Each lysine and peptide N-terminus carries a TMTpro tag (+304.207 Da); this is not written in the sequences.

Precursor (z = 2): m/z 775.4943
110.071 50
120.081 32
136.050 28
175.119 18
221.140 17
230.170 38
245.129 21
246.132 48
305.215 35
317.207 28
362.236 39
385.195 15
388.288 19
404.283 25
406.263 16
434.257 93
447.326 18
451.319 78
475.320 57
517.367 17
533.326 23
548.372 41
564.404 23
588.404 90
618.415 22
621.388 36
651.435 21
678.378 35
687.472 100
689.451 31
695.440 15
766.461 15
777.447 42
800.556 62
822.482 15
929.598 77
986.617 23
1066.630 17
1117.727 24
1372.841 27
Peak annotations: 451.319 y1; 621.388 y3; 362.236 b1; 475.320 b2; 588.404 b3; 687.472 b4; 800.556 b5; 929.598 b6; 986.617 b7; 447.326 a2; 305.215 intact tag
Putative IDs:
1. GLLVLEGP[Oxidation]K (confidence 70%)
2. none of these (confidence 30%)
Precursor neutral mass: 1548.974 Da

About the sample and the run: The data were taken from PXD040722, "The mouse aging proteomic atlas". Sample: Mus musculus. Sample details: strain: C57BL/6J; genotype: wild type; mixed in run: ages 6, 15, 24 and 30 months. The proteins were cleaved with trypsin. Instrument: Orbitrap Fusion Lumos.